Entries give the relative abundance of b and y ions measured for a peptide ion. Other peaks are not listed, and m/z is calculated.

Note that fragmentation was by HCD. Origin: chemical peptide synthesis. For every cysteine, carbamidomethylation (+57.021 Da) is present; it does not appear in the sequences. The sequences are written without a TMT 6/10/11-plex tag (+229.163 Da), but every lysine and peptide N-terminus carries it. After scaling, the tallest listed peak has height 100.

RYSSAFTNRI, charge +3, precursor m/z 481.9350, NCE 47
132.102,12 [y(1)]
193.639,92 [b(1)++]
275.171,29 [b(2)++]
288.203,18 [y(2)]
318.687,13 [b(3)++]
362.203,46 [b(4)++]
386.271,25 [b(1)]
397.722,100 [b(5)++]
402.246,37 [y(3)]
471.256,62 [b(6)++]
503.294,90 [y(4)]
521.780,17 [b(7)++]
650.362,51 [y(5)]
721.399,24 [y(6)]
723.399,26 [b(4)]
794.436,46 [b(5)]
808.431,12 [y(7)]
895.463,11 [y(8)]
941.504,10 [b(6)]
1058.526,6 [y(9)]

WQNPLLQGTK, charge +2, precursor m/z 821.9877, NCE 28
376.276,42 [y(1)]
416.250,67 [b(1)]
477.323,14 [y(2)]
493.316,6 [y(7)++]
534.345,72 [y(3)]
544.308,61 [b(2)]
658.351,100 [b(3)]
662.403,54 [y(4)]
775.488,32 [y(5)]
868.488,28 [b(5)]
888.572,6 [y(6)]
981.572,27 [b(6)]
985.624,69 [y(7)]
1099.667,27 [y(8)]
1109.630,19 [b(7)]
1166.652,4 [b(8)]
1227.726,21 [y(9)]

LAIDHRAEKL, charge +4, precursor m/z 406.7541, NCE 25
132.102,7 [y(1)]
312.526,5 [b(6)+++]
328.205,36 [y(6)+++]
343.254,14 [b(1)]
366.547,16 [y(7)+++]
379.219,14 [b(8)+++]
390.234,2 [b(5)++]
404.242,7 [y(8)+++]
414.291,93 [b(2)]
423.274,16 [y(5)++]
489.360,7 [y(2)]
491.803,89 [y(6)++]
498.305,20 [b(9)+++]
527.375,16 [b(3)]
549.317,100 [y(7)++]
605.859,9 [y(8)++]
641.377,2 [y(9)++]
642.402,23 [b(4)]
689.440,5 [y(4)]

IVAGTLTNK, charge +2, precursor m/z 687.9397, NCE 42
343.254,100 [b(1)]
376.276,36 [y(1)]
442.323,56 [b(2)]
490.319,28 [y(2)]
513.360,29 [b(3)]
570.381,20 [b(4)]
591.366,29 [y(3)]
671.429,26 [b(5)]
704.450,12 [y(4)]
784.513,11 [b(6)]
805.498,8 [y(5)]
862.520,18 [y(6)]
885.561,7 [b(7)]
933.557,19 [y(7)]
999.604,2 [b(8)]
1032.625,16 [y(8)]

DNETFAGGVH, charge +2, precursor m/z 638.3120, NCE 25
156.077,100 [y(1)]
255.145,6 [y(2)]
312.167,6 [y(3)]
345.197,5 [b(1)]
369.188,10 [y(4)]
440.225,5 [y(5)]
587.294,3 [y(6)]
588.283,4 [b(3)]
688.341,3 [y(7)]
689.330,6 [b(4)]
836.399,8 [b(5)]
907.436,13 [b(6)]
964.457,6 [b(7)]
1021.479,32 [b(8)]
1120.547,74 [b(9)]

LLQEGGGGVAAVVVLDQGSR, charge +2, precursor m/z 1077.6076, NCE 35
175.119,9 [y(1)]
262.151,2 [y(2)]
319.172,6 [y(3)]
343.254,52 [b(1)]
447.231,100 [y(4)]
456.338,38 [b(2)]
562.258,9 [y(5)]
584.397,32 [b(3)]
675.342,10 [y(6)]
713.440,28 [b(4)]
770.461,10 [b(5)]
774.410,11 [y(7)]
827.482,8 [b(6)]
873.479,12 [y(8)]
884.504,7 [b(7)]
941.525,17 [b(8)]
972.547,8 [y(9)]
1040.594,17 [b(9)]
1043.584,10 [y(10)]
1111.631,17 [b(10)]
1114.621,15 [y(11)]
1182.668,21 [b(11)]
1213.690,4 [y(12)]
1270.711,7 [y(13)]
1281.736,18 [b(12)]
1327.733,8 [y(14)]
1380.805,13 [b(13)]
1384.754,10 [y(15)]
1441.776,37 [y(16)]
1479.873,8 [b(14)]
1570.818,21 [y(17)]
1592.957,3 [b(15)]
1698.877,18 [y(18)]
1707.984,12 [b(16)]
1811.961,19 [y(19)]
1980.096,3 [b(19)]